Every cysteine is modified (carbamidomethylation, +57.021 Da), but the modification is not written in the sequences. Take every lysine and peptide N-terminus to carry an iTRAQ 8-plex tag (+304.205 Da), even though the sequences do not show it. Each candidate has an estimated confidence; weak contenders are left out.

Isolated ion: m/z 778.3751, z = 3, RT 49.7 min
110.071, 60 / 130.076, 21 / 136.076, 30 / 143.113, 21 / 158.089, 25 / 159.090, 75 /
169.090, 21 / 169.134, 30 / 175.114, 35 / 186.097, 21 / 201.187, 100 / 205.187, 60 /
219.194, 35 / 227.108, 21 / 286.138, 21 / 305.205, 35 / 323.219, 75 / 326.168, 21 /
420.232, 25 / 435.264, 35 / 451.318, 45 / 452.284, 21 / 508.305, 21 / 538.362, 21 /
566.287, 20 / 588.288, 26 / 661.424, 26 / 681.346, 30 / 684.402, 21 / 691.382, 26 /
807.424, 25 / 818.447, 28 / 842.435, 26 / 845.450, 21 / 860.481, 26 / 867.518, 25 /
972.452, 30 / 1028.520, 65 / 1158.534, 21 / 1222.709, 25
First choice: RHEDGEFWMSFGDFLR
Confidence in the match: 0.90
Other candidates: nothing close
Elemental formula: C99[13C]7H149N28[15N]O29S; Calculated mass: 2332.1002 Da; Error: +1.4 ppm; Matched intensity: 23%; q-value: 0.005; Source protein: Calpain-2 catalytic subunit (CAPN2, A0ABI7WJN4); Position in protein: 318-333; Organism: Felis catus; Observed mass: 2332.103 Da; Order not shown by the fragments: R1-D4, G5-F7, M9-D13, F14-R16
Fragment assignments: 110.07 is imm(H); 158.09 is y1-NH3; 159.09 is imm(W); 435.26 is y3; 588.29 is b7^2+; 842.44 is b4; 972.45 is y8; 1158.53 is y9

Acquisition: This one is from Felis catus. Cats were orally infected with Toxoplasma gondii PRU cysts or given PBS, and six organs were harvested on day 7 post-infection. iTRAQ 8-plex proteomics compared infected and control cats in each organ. Experimental condition: time: 7 days post-infection. Peptides were produced with trypsin as the protease. Instrument | TripleTOF 5600.